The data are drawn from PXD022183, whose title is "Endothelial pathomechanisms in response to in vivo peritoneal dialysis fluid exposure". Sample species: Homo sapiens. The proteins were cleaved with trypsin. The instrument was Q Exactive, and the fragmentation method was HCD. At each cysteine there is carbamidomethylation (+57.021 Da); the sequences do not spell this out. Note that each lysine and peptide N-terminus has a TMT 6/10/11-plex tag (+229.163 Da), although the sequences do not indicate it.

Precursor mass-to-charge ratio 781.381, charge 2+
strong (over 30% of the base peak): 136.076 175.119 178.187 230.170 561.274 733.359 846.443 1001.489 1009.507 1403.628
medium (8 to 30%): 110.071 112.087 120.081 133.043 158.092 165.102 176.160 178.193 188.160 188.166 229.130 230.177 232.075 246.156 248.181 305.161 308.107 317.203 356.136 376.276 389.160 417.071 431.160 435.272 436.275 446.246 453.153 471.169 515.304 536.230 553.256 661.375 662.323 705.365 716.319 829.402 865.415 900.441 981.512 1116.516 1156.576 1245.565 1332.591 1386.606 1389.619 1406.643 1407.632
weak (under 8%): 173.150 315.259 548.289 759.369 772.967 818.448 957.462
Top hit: SEDTALYFCAR
Probability correct: 99%
Modified residues: only the fixed ones | Intensity explained: 58% | Bond coverage: 10 of 10 | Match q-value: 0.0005 | Observed mass: 1560.747 Da | Order taken from the database: none
Assigned peaks: 230.170 = cleaved tag, 175.119 = y1, 733.359 = b5, 1001.489 = y8, 846.443 = b6, 561.274 = b3, 136.076 = imm Y, 1009.507 = b7, 120.081 = imm F, 662.323 = b4, 389.160 = y3-NH3, 900.441 = y7, 133.043 = imm C(cam), 158.092 = y1-NH3, 536.230 = y4-NH3, 471.169 = int(YFC), 716.319 = y5, 308.107 = int(FC), 1116.516 = y9, 1156.576 = b8, 446.246 = b2, 705.365 = a5, 112.087 = imm R-NH3, 317.203 = b1, 246.156 = y2, 553.256 = y4, 229.130 = y2-NH3, 232.075 = int(CA), 981.512 = a7, 1245.565 = y10, 829.402 = y6, 818.448 = a6